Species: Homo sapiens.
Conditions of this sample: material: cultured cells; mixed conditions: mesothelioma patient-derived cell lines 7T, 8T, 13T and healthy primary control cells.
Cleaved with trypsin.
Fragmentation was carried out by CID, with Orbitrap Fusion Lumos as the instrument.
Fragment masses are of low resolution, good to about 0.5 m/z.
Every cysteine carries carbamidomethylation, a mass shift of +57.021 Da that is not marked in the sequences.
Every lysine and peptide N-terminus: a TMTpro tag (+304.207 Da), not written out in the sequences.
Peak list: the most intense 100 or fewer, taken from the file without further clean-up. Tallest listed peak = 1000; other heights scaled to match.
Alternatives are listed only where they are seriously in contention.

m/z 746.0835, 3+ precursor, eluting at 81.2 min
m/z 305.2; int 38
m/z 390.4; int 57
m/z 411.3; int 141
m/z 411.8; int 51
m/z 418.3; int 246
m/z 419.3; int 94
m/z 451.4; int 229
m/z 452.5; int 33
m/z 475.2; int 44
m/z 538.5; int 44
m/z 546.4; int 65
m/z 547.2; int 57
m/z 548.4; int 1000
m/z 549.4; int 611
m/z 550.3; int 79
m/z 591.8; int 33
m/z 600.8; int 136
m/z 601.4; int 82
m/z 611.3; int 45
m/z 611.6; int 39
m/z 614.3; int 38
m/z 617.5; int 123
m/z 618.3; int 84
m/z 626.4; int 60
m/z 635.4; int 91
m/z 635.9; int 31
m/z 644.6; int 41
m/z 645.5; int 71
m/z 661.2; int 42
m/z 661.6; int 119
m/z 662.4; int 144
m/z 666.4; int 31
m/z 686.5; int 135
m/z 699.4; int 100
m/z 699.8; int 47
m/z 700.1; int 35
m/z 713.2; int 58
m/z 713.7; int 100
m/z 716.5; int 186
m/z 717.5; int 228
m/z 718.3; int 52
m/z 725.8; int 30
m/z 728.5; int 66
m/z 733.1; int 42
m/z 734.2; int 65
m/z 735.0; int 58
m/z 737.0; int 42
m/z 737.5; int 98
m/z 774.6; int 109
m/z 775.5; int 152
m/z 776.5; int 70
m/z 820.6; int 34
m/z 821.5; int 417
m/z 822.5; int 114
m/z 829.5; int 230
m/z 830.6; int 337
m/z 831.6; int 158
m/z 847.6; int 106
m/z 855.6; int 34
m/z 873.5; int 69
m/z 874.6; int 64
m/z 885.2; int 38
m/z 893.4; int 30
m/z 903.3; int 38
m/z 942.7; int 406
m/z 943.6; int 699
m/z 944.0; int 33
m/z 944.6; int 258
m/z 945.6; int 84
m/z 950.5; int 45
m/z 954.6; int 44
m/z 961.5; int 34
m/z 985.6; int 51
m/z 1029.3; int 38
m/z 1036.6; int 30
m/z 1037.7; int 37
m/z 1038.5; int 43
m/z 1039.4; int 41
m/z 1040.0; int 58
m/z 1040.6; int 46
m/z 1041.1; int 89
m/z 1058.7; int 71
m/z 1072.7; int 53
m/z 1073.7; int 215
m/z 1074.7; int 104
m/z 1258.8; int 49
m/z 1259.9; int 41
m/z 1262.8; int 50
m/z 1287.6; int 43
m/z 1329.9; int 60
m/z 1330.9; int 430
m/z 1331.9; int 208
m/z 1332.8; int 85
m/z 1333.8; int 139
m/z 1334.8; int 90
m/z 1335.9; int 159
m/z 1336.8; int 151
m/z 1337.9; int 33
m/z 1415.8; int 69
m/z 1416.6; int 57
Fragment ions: 451.4: y1 | 611.3: y2 | 821.5: y4 | 411.3: y4 2+ | 1036.6: y6 | 626.4: y8 2+ | 686.5: b4 | 985.6: b6 | 600.8: b8 2+ | 1287.6: b9 | 644.6: b9 2+ | 1415.8: b10 | 617.5: y8-H2O 2+ | 635.4: b9-H2O 2+ | 699.4: b10-H2O 2+ | 452.5: y1 M+1 | 822.5: y4 M+1
Possible peptides:
1. NPAVWLNTSQPLCK | 0.90
Mods: only the fixed ones
Chemical formula: C88[13C]14H164N22[15N]4O27S
Mass error: -2.0 ppm
Share of listed intensity explained: 16%
Cleavages seen: 7 of 13
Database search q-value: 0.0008
Protein: Methyl-CpG-binding domain protein 2 (MBD2, Q9UBB5)
Protein positions: 347-360
Species: Homo sapiens
Residues whose order the peaks leave open: N1-V4, W5-L6, N7-T8, P11-L12